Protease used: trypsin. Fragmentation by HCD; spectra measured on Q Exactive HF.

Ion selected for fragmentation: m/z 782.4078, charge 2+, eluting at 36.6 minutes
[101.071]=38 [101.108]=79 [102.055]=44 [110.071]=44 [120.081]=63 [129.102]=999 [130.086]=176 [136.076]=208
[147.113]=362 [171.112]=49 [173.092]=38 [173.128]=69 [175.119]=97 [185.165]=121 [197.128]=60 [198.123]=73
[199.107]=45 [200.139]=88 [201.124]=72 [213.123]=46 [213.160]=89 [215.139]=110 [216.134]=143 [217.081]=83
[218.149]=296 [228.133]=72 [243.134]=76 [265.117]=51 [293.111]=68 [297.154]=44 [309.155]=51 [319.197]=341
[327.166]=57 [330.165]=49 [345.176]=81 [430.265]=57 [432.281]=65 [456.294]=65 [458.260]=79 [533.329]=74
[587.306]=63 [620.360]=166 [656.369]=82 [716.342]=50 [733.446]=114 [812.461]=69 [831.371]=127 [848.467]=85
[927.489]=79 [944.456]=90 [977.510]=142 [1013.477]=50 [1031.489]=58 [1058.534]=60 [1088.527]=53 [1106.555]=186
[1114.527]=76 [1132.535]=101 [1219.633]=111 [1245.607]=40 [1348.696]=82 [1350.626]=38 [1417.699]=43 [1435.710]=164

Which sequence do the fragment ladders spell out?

Precursor m/z = 782.4078, charge = 2+, neutral mass = 1562.801 Da.

y ions read from the C-terminal end; the starting point is water plus a proton (19.018):
y1 147.113: +128.095 = K
y2 218.149: +71.036 = A
y3 319.197: +101.048 = T
y4 432.281: +113.084 = L/I
y5 533.329: +101.048 = T
y6 620.360: +87.031 = S
y7 733.446: +113.086 = L/I
y8 848.467: +115.021 = D
y9 977.510: +129.043 = E
y10 1106.555: +129.045 = E
y11 1219.633: +113.078 = L/I
y13 1435.710: +216.077 = possibly C + L/I, or D + T, or E + S (order not shown)
Between the last y ion and the whole peptide (MH+): 128.10 = K

Here is the b series, read from the N-terminus and starting from a proton (1.007):
b2 216.134: +215.127 = possibly K + S (order not shown)
b3 345.176: +129.042 = E
b4 458.260: +113.084 = L/I
b5 587.306: +129.046 = E
b6 716.342: +129.036 = E
b7 831.371: +115.029 = D
b8 944.456: +113.085 = L/I
b9 1031.489: +87.033 = S
b10 1132.535: +101.046 = T
b11 1245.607: +113.072 = L/I
b13 1417.699: +172.092 = possibly A + T (order not shown)
From: last b ion; to: whole peptide (MH+ - H2O); difference: 128.10 = K

Given the precursor mass, the b ion at 216.134 and the y ion at 1435.710 break bonds that are 87.03 apart: S

With a calculated mass of 1562.804 Da, KSELEEDISTLTAK is the matched peptide. Caveat: nothing in these steps tells L from I.

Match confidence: 0.99
Fragment ions: y_1-H2O = 129.102, y_1 = 147.113, y_3 = 319.197, y_2 = 218.149, y_10 = 1106.555, y_1-NH3 = 130.086, y_6 = 620.360, y_13 = 1435.710, b_2 = 216.134, y_9 = 977.510, b_7 = 831.371, y_7 = 733.446, y_11 = 1219.633, int(TL) = 215.139, b_10 = 1132.535, b_8 = 944.456, y_2-H2O = 200.139, y_8 = 848.467, int(SE) = 217.081, b_3 = 345.176, a_1 = 101.108, b_4 = 458.260, int(EL) = 243.134, b_10-H2O = 1114.527, y_5 = 533.329, b_2-H2O = 198.123, y_2-NH3 = 201.124, y_4 = 432.281, b_5 = 587.306, int(TL-H2O) = 197.128, b_9 = 1031.489, a_4 = 430.265, b_3-H2O = 327.166, b_6 = 716.342, b_9-H2O = 1013.477, int(SEL) = 330.165, b_2-NH3 = 199.107, immonium E = 102.055, b_13 = 1417.699, b_11 = 1245.607, int(TA) = 173.092